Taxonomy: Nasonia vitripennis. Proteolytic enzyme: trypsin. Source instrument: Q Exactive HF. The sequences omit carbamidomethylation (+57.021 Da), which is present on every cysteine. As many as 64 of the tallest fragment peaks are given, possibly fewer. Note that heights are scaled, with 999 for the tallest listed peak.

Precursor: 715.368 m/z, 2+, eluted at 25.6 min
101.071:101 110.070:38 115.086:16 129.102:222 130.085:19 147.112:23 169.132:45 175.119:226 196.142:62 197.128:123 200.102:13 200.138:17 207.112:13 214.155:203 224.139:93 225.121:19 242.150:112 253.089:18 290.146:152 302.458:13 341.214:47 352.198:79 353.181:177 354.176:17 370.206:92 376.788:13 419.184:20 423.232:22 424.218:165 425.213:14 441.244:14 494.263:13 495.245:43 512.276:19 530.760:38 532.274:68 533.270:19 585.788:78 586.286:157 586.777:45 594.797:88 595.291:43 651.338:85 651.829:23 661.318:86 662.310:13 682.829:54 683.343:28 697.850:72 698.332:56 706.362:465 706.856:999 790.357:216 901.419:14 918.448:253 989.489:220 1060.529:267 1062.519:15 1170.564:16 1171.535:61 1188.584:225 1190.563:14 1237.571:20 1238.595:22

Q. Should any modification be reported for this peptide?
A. None.

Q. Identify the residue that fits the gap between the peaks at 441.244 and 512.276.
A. For a gap of 71.032, the match is alanine (A), with residue mass 71.037.

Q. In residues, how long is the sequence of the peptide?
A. It contains 12 residues.

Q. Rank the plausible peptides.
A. QLQAAKEELEDR, high, 99%

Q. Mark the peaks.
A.
m/z 175.119: y1
m/z 290.146: y2
m/z 419.184: y3
m/z 532.274: y4
m/z 661.318: y5
m/z 790.357: y6
m/z 918.448: y7
m/z 989.489: y8
m/z 495.245: y8 2+
m/z 1060.529: y9
m/z 530.760: y9 2+
m/z 1188.584: y10
m/z 594.797: y10 2+
m/z 651.338: y11 2+
m/z 242.150: b2
m/z 370.206: b3
m/z 441.244: b4
m/z 512.276: b5
m/z 901.419: y7-NH3
m/z 1170.564: y10-H2O
m/z 585.788: y10-H2O 2+
m/z 586.286: y10-NH3 2+
m/z 224.139: b2-H2O
m/z 225.121: b2-NH3
m/z 352.198: b3-H2O
m/z 353.181: b3-NH3
m/z 423.232: b4-H2O
m/z 424.218: b4-NH3
m/z 494.263: b5-H2O
m/z 1238.595: b11-NH3
m/z 101.071: a1
m/z 214.155: a2
m/z 706.362: precursor-H2O 2+
m/z 706.856: precursor-NH3 2+
m/z 200.102: internal QA
m/z 200.138: internal AK

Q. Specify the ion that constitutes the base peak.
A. Ion precursor-NH3 2+ is the peak at m/z 706.856: the whole peptide after loss of ammonia.

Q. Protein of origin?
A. Moesin/ezrin/radixin homolog 1 (A0A7M7TEJ8), residues 414 to 425; the same sequence is also encoded elsewhere (other genes: 7).